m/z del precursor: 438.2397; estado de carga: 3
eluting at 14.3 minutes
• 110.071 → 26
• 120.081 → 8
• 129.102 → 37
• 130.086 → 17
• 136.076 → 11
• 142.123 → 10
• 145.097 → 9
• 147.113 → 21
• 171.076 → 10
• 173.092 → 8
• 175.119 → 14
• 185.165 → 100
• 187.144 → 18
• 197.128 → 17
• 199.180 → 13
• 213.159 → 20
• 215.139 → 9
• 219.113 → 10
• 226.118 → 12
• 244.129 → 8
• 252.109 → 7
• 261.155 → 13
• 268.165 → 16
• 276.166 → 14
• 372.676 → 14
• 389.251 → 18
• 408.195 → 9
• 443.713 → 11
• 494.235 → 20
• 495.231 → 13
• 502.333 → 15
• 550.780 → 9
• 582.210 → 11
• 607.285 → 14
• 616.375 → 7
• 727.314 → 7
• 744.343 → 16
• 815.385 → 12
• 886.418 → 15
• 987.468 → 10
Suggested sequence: VILTAAHNTMNK
How sure: confident, 99%
Elemental formula: C56H97N17O17S
Calculated monoisotopic mass: 1311.6969 Da
Error: +0.3 ppm
Share of listed intensity explained: 71%
Bonds covered: 8 of 11
Order not shown by the fragments: V1-I2, N8-M10
Labelled peaks:
imm. H	110.07
y1-H2O	129.10
y1-NH3	130.09
internal TA-CO	145.10
y1	147.11
internal TA	173.09
a2	185.17
internal LT-CO	187.14
internal LT-H2O	197.13
b2	213.16
internal LT	215.14
y2-NH3	244.13
internal HN	252.11
y2	261.16
y6^2+	372.68
y7^2+	408.20
y8^2+	443.71
y9^2+	494.24
y10^2+	550.78
y5	607.29
y6-NH3	727.31
y6	744.34
y7	815.39
y8	886.42
y9	987.47

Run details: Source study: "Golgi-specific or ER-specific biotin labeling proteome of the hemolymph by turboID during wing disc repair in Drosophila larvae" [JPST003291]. Sample origin: Drosophila melanogaster. The sample: material: larval hemolymph; genotype: fat body Mgat2-V5-TurboID (Golgi-targeted); treatment: wing disc ablation. Digested with trypsin. For these measurements the instrument was Q Exactive and fragmentation was done by HCD.